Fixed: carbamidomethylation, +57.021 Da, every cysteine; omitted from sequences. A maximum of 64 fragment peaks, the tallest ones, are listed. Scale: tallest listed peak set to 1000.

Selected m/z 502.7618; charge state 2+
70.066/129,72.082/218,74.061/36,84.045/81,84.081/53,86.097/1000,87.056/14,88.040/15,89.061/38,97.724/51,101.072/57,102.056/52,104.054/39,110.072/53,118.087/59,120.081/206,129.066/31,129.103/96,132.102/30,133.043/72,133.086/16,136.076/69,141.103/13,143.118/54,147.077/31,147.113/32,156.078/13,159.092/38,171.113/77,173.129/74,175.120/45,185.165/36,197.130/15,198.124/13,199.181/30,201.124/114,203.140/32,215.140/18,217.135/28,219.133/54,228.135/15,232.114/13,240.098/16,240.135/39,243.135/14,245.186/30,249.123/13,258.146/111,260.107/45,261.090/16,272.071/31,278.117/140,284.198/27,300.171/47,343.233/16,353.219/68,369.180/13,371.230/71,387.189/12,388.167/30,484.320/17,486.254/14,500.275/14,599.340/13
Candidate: LGLSEVQCV (prob. 90%)
Formula: C42H73N11O15S
Theoretical neutral mass: 1003.5008 Da
Explained intensity: 62%
Bonds covered: 7 of 8
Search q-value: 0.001
Neutral mass: 1003.509 Da
Termini: one end was not made by the enzyme
Peak assignments: 72.082 imm. V; 84.045 imm. E-18; 86.097 imm. L/I; 101.072 imm. Q; 102.056 imm. E; 118.087 y1; 133.043 imm. C(cam); 143.118 a2; 171.113 b2; 173.129 int LS-28; 201.124 int LS; 228.135 int VQ; 240.135 int GLS-18; 258.146 int GLS; 260.107 y2-18; 278.117 y2; 284.198 b3; 343.233 a4; 353.219 b4-18; 371.230 b4; 387.189 int GLSE; 388.167 y3-18; 500.275 b5; 599.340 b6

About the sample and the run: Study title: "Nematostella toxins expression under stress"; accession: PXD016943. In terms of species, the sample is from Nematostella vectensis. The study asks how abiotic stress affects venom (toxin) production in the sea anemone Nematostella vectensis from populations along a latitudinal cline. For proteomics, female polyps from a Massachusetts and a North Carolina population were exposed to a combined stress (heat, salinity, UV) or kept at control conditions, and their proteomes were compared by label-free quantification, with control and stress samples run in pairs and technical triplicates. Experimental condition: material: whole polyps (3 females pooled); strain: North Carolina population; treatment: control (20 °C, normal conditions). Proteolysis was carried out with trypsin. MS instrument: Q Exactive | fragmentation: HCD.